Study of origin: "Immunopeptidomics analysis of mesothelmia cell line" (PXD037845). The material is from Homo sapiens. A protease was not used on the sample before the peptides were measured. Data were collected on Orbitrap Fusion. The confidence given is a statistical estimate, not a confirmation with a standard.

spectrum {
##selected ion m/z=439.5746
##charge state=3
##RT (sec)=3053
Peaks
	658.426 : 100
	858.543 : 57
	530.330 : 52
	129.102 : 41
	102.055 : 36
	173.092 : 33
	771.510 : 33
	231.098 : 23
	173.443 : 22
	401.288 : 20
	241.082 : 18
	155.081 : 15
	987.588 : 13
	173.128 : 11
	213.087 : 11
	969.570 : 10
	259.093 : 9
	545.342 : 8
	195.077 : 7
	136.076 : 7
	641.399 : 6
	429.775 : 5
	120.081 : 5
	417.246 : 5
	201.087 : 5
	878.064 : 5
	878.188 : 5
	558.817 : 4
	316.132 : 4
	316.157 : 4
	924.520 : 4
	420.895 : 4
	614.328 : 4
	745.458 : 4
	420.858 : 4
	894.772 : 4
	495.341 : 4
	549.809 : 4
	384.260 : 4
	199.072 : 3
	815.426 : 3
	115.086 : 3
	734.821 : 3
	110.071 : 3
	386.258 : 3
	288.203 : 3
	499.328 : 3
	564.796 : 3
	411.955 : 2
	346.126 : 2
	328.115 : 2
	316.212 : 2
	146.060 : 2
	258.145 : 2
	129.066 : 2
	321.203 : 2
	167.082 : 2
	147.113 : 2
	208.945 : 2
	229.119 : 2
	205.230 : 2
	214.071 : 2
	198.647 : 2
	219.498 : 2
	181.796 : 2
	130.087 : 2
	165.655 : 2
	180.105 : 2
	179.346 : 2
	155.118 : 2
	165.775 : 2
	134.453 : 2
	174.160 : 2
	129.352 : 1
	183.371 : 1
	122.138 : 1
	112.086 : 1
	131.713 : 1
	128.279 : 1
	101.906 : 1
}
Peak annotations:
mz,ion
102.055,immonium E
112.086,immonium R-NH3
173.092,a2
201.087,b2
231.098,internal EE-CO
241.082,internal EE-H2O
258.145,internal KE
259.093,internal EE
321.203,y5-NH3 2+
328.115,internal EES-H2O
346.126,internal EES
384.260,y3-NH3
386.258,y6 2+
401.288,y3
429.775,y7 2+
530.330,y4
549.809,y9-H2O 2+
558.817,y9 2+
614.328,y10-H2O 2+
641.399,y5-NH3
658.426,y5
771.510,y6
858.543,y7
969.570,y8-H2O
987.588,y8
Best candidate: AEEESLKERLI (prob. 99%)
Precursor mass error: +2.7 ppm; Bonds covered: 7 of 10; Protein: Protein regulator of cytokinesis 1 (PRC1, O43663); Residues: 56-66; Order not fixed by the main ion series: A1-E2, R9-I11